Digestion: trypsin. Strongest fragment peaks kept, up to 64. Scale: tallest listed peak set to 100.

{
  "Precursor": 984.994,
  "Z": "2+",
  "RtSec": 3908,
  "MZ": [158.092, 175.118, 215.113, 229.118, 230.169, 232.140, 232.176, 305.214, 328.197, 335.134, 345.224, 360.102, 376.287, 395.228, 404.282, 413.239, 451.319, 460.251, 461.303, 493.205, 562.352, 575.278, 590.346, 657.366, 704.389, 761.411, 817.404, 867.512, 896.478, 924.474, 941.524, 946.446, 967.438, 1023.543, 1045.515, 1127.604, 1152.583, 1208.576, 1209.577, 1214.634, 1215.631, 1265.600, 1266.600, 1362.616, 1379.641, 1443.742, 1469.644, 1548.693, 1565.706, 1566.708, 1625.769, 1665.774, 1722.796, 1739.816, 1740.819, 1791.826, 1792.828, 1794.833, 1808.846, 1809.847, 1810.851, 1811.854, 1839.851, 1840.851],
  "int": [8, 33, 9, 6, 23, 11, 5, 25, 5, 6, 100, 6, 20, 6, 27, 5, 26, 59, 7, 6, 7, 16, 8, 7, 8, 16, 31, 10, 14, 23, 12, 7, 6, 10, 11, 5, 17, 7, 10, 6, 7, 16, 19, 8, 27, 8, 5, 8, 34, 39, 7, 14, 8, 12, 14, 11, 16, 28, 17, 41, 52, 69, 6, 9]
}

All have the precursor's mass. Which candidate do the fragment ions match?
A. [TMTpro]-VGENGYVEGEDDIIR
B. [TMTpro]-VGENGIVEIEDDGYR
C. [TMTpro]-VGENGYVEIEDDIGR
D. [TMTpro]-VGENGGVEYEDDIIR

(C)
Match counts for b and y ions: 16 for A, 10 for B, 20 for C and 10 for D.

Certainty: confident
Fragment assignments:
m/z 175.118: y1
m/z 232.140: y2
m/z 345.224: y3
m/z 460.251: y4
m/z 575.278: y5
m/z 817.404: y7
m/z 946.446: y8
m/z 1045.515: y9
m/z 1208.576: y10
m/z 1265.600: y11
m/z 1379.641: y12
m/z 1565.706: y14
m/z 404.282: b1
m/z 461.303: b2
m/z 590.346: b3
m/z 704.389: b4
m/z 761.411: b5
m/z 924.474: b6
m/z 1023.543: b7
m/z 1152.583: b8
m/z 158.092: y1-17
m/z 215.113: y2-17
m/z 328.197: y3-17
m/z 1362.616: y12-17
m/z 1548.693: y14-17
m/z 376.287: a1
m/z 562.352: a3
m/z 896.478: a6
m/z 229.118: VE internal
m/z 335.134: NGY internal
m/z 360.102: EDD internal
m/z 305.214: whole tag
m/z 1266.600: y11 isotope
m/z 1566.708: y14 isotope